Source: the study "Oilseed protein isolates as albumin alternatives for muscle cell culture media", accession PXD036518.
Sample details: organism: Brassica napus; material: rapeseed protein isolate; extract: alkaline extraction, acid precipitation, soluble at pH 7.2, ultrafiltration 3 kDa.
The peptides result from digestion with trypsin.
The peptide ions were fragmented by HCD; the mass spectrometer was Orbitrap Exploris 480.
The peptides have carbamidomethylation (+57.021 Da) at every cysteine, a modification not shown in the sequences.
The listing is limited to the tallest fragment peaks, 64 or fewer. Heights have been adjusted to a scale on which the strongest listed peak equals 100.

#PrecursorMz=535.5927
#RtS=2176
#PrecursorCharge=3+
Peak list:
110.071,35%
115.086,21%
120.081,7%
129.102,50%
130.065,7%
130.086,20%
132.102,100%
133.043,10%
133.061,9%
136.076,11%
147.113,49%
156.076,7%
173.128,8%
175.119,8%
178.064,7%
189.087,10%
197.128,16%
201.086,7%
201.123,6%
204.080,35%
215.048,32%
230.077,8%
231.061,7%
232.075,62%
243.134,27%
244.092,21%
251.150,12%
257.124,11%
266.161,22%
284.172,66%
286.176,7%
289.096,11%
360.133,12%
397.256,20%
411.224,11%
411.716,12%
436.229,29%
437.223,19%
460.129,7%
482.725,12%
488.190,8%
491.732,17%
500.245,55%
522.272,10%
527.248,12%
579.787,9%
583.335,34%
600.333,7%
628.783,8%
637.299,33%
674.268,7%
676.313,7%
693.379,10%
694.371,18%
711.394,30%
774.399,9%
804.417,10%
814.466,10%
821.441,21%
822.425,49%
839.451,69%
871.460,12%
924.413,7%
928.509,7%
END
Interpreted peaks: 132.102 [y1], 600.333 [b5], 814.466 [b7], 928.509 [b8], 522.272 [b9++], 579.787 [b10++], 637.299 [b11++], 243.134 [y2-H2O], 628.783 [b11-NH3++]
Assignment: KVKEDTLNDDDAEL, probability 99%
Elemental formula: C66H109N17O29 | Precursor mass error: -0.9 ppm | Backbone bonds with an ion: 7 of 13 | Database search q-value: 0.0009 | Organism: Brassica napus | Neutral mass: 1603.756 Da | Order not fixed by the main ion series: K1-D5, T6-L7, A12-E13
Likely interfering peptide: ACQQWLHK [z=2] - 147.113 [y1], 232.075 [b2], 284.172 [y2], 360.133 [b3], 397.256 [y3], 488.190 [b4], 583.335 [y4], 674.268 [b5], 711.394 [y5], 839.451 [y6], 924.413 [b7]